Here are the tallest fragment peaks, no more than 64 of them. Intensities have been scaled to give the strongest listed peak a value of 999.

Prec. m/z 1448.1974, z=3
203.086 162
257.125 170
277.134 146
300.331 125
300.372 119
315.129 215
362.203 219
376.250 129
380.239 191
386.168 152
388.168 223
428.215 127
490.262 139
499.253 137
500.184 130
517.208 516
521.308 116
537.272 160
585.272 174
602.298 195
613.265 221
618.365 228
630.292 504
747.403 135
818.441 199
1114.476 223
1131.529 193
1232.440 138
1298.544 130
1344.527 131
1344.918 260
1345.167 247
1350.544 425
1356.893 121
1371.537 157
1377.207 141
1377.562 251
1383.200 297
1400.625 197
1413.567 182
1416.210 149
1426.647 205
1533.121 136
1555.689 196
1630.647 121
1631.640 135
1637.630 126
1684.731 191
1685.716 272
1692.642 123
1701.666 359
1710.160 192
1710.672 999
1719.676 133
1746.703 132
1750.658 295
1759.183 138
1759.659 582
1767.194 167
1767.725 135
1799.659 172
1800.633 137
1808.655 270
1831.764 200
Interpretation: MAGQEIPEEGREVEEFS[+79.9663]EDDDEDDS[+79.9663]DDS[+79.9663]EAEKQSQK (leaning, 75%) or anything else (doubtful, 25%)
Observed mass: 4341.570 Da
Fragment annotation:
mz,ion
203.086,b2
257.125,int AGQ
315.129,int GQE
362.203,y3
386.168,int AGQE
388.168,b4
428.215,int GQEI
490.262,y4
500.184,b5-NH3
517.208,b5
602.298,a6
613.265,b6-NH3
618.365,y5
630.292,b6
747.403,y6
818.441,y7
1114.476,y9
1131.529,y10-H3PO4
1344.527,y11
1413.567,y12-H3PO4
1426.647,b13
1555.689,b14
1684.731,b15
1759.659,y29-H3PO4++

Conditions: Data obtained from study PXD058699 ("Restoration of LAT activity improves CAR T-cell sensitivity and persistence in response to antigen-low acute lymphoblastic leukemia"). The sample was obtained from Homo sapiens. For digestion, trypsin was used. Which instrument and fragmentation? Q Exactive HF-X and HCD.